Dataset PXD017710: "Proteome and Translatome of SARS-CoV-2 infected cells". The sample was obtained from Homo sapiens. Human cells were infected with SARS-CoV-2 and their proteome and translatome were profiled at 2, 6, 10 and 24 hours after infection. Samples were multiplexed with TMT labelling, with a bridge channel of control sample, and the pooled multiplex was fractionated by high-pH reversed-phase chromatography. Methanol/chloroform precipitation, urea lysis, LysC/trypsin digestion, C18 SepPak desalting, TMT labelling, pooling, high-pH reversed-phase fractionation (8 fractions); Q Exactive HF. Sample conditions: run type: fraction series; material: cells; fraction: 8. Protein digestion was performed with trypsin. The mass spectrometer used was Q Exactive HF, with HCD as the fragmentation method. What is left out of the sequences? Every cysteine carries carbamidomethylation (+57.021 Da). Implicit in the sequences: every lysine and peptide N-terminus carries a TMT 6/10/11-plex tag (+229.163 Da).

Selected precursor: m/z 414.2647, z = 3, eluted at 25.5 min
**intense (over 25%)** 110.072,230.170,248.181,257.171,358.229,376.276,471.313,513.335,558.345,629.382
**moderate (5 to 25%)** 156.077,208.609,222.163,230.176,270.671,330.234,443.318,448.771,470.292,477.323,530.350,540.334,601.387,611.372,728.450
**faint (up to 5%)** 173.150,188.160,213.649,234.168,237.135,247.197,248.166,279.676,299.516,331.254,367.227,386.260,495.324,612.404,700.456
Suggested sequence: QISAVHK (prob. 99%)
Mods: only the fixed ones; Precursor error: +1.4 ppm; Cleavages seen: 6 of 6; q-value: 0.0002; Protein match: Coiled-coil domain-containing protein 93 (CCDC93, Q567U6); Species: Homo sapiens; Measured neutral mass: 1239.772 Da
Fragment annotation: 110.072 = imm. H; 230.170 = cleaved tag; 237.135 = VH internal; 257.171 = y2++; 330.234 = a1; 358.229 = b1; 376.276 = y1; 443.318 = a2; 471.313 = b2; 495.324 = y2-H2O; 513.335 = y2; 530.350 = a3; 540.334 = b3-H2O; 558.345 = b3; 601.387 = a4; 611.372 = b4-H2O; 612.404 = y3; 629.382 = b4; 700.456 = a5; 728.450 = b5